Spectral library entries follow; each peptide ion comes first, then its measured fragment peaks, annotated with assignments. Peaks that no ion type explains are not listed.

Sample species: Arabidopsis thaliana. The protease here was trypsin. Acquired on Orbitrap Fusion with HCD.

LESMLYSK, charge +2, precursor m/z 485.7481
84.081	9	immonium K-NH3
86.096	100	immonium L/I
102.055	12	immonium E
129.102	9	y1-H2O
136.076	6	immonium Y
147.113	11	y1
215.139	60	a2
219.079	13	int. SM
234.144	23	y2
243.133	21	b2
330.112	5	int. ESM-H2O
330.166	5	b3
332.165	25	int. SML
348.125	5	int. ESM
397.209	30	y3
510.292	12	y4
728.367	48	y6
839.388	8	y7-H2O
857.405	15	y7
ID confidence: 0.99

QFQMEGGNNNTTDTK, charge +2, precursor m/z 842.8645
101.071	26	a1
120.081	12	immonium F
129.102	10	y1-H2O
130.086	7	y1-NH3
147.112	12	y1
230.151	6	y2-H2O
243.080	6	int. ME-H2O
248.139	33	a2
248.161	35	y2
258.123	23	b2-H2O
259.108	25	b2-NH3
261.091	11	int. ME
276.135	34	b2
363.188	16	y3
371.141	5	int. QME-H2O
386.182	19	b3-H2O
387.168	100	b3-NH3
389.151	7	int. QME
404.194	35	b3
446.228	6	y4-H2O
464.236	24	y4
517.220	5	b4-H2O
565.285	18	y5
646.263	8	b5-H2O
662.295	5	y6-NH3
679.327	14	y6
776.337	5	y7-NH3
793.370	10	y7
794.377	11	y7 M+1
907.410	7	y8
964.432	10	y9
1004.431	13	y10-NH3
1021.457	44	y10
1132.497	6	y11-H2O
1133.476	12	y11-NH3
1150.501	27	y11
1281.540	17	y12
ID confidence: 0.99

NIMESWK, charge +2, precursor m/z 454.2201
84.081	8	immonium K-NH3
86.096	40	immonium L/I
87.055	6	a1
104.053	8	immonium M
129.102	11	y1-H2O
130.086	7	y1-NH3
147.113	16	y1
159.092	14	immonium W
200.139	100	a2
211.108	2	b2-NH3
228.134	9	b2
233.096	3	int. ME-CO
246.123	7	int. SW-CO
261.090	10	int. ME
274.119	6	int. SW
315.183	2	y2-H2O
316.166	3	y2-NH3
330.112	6	int. MES-H2O
333.192	18	y2
348.122	13	int. MES
420.224	26	y3
531.256	11	y4-H2O
549.267	22	y4
662.293	3	y5-H2O
680.306	53	y5
793.389	3	y6
ID confidence: 0.99